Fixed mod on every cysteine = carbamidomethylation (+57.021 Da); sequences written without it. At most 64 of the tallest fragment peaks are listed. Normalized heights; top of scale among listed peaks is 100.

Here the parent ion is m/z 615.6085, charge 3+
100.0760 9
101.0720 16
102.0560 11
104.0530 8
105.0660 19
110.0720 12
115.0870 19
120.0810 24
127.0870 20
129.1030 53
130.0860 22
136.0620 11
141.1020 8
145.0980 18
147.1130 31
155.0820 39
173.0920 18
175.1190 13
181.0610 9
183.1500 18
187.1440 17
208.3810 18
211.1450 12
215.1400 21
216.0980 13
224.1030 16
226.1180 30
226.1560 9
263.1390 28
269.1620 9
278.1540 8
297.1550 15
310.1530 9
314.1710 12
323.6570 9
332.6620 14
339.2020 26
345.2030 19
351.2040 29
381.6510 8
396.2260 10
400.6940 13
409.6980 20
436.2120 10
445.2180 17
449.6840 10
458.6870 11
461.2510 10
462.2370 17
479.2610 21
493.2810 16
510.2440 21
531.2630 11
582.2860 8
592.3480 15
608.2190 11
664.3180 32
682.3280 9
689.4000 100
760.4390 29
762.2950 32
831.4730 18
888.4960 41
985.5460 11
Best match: SQS[Phospho]RS[Phospho]PGPGAAPLQGFK
ID confidence: moderate, 80%
Also possible: S[Phospho]QSRS[Phospho]PGPGAAPLQGFK - very weak, 15%
These differ only in where the modification sits.
Organism: Neurospora crassa; Precursor neutral mass: 1843.804 Da
Fragment assignments (top candidate): immonium Q = 101.0720; immonium F = 120.0810; y1-H2O = 129.1030; y1-NH3 = 130.0860; y1 = 147.1130; b2 = 216.0980; PGA internal = 226.1180; PGAA internal = 297.1550; PLQ internal = 339.2020; y6^2 = 345.2030; y3 = 351.2040; b7-H3PO4^2 = 381.6510; PLQG internal = 396.2260; b9-H3PO4^2 = 458.6870; y4-H2O = 461.2510; y4-NH3 = 462.2370; y4 = 479.2610; y10^2 = 493.2810; y5 = 592.3480; b5-H3PO4 = 608.2190; y6 = 689.4000; y7 = 760.4390; b7-H3PO4 = 762.2950; y8 = 831.4730; y9 = 888.4960; y10 = 985.5460

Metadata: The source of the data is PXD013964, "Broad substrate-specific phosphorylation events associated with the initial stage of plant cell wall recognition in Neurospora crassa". Origin (species): Neurospora crassa. Digestion: trypsin. MS/MS acquired on Q Exactive.